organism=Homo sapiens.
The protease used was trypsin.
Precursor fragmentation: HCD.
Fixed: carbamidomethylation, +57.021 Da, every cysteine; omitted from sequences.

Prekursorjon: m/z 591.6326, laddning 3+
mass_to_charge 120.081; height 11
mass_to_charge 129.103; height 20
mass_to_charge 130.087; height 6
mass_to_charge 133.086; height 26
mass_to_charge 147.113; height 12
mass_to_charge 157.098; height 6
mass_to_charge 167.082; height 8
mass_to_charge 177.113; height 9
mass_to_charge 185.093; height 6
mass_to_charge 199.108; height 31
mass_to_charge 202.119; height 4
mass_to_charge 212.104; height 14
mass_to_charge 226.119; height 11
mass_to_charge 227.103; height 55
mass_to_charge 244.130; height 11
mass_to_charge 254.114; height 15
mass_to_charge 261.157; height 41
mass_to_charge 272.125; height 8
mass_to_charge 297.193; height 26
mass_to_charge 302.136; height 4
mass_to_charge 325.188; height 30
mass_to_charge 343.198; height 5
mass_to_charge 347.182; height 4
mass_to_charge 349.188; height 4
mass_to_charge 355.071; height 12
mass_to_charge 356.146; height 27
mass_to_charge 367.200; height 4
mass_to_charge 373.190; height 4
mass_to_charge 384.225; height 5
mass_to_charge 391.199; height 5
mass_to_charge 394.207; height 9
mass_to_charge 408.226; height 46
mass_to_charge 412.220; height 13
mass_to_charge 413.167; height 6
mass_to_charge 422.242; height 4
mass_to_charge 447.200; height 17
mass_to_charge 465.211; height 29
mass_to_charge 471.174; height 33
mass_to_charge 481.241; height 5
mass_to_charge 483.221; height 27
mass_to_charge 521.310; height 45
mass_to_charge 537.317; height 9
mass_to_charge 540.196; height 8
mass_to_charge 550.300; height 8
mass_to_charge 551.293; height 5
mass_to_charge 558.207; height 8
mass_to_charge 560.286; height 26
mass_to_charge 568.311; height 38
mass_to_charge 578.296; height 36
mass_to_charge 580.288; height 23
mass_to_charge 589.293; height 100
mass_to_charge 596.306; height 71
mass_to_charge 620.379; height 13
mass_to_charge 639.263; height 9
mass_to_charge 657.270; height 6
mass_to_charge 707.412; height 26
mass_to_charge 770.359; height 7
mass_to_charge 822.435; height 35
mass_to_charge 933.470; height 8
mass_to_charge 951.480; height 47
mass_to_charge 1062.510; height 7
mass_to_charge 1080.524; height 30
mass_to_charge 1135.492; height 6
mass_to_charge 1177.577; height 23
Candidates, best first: {"PSSPGGLPEEDSVLFNK": 0.99}
Modified residues: none; Chemical formula: C78H121N19O28; Theoretical neutral mass: 1771.8628 Da; Precursor mass error: +7.4 ppm; Share of listed intensity explained: 80%; Cleavages seen: 13 of 16; From protein: Rab GTPase-activating protein 1-like (RABGAP1L, Q5R372); Residues: 117-133; Species: Homo sapiens; Neutral mass: 1771.876 Da; Stretches of unproven order: P1-S2, P4-G6
Peaks accounted for:
| m/z | ion |
|---|---|
| 589.293 | y(10)²⁺ |
| 596.306 | b(7) |
| 227.103 | int PE |
| 951.480 | y(8) |
| 408.226 | y(3) |
| 521.310 | y(4) |
| 261.157 | y(2) |
| 568.311 | a(7) |
| 578.296 | b(7)-H2O |
| 822.435 | y(7) |
| 471.174 | int PEED |
| 199.108 | int PE-CO |
| 325.188 | int PGGL |
| 1080.524 | y(9) |
| 465.211 | b(6)-H2O |
| 483.221 | b(6) |
| 356.146 | int PEE |
| 707.412 | y(6) |
| 1177.577 | y(10) |
| 580.288 | y(10)-H2O²⁺ |
| 129.103 | y(1)-H2O |
| 254.114 | b(3)-H2O |
| 212.104 | int PGG |
| 620.379 | y(5) |
| 147.113 | y(1) |
| 120.081 | F immonium |
| 244.130 | a(3) |
| 558.207 | int PEEDS |
| 272.125 | b(3) |
| 933.470 | y(8)-H2O |
| 167.082 | b(2)-H2O |
| 1062.510 | y(9)-H2O |
| 1135.492 | b(12)-H2O |
| 185.093 | b(2) |
| 130.087 | y(1)-NH3 |
| 157.098 | a(2) |
| 391.199 | y(3)-NH3 |
| 422.242 | int PGGLP |
| 302.136 | int DSV |